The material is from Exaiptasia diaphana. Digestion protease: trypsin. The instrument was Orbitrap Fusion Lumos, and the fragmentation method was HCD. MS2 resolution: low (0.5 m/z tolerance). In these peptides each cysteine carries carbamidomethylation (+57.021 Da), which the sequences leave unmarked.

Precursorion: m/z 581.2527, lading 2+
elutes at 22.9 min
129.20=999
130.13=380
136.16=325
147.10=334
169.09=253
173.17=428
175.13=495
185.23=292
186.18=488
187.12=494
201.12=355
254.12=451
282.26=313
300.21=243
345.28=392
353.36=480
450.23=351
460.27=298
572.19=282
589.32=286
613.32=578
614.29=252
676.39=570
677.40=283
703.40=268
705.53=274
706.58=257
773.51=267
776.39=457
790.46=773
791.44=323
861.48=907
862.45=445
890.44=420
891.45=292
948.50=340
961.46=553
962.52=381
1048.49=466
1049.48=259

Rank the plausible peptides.
LSANYYCDR, probability 0.99

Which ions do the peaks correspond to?
immonium Y = 136.16, a(2) = 173.17, y(1) = 175.13, b(2) = 201.12, b(3)-H2O = 254.12, y(3) = 450.23, precursor-H2O(2+) = 572.19, y(4) = 613.32, y(4) M+1 = 614.29, y(5) = 776.39, y(6) = 890.44, y(6) M+1 = 891.45, y(7) = 961.46, y(7) M+1 = 962.52, y(8) = 1048.49, y(8) M+1 = 1049.48

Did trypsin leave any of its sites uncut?
No.

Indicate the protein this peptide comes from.
NADH dehydrogenase [ubiquinone] 1 alpha subcomplex subunit 7 (A0A913WSL0), residues 48 to 56.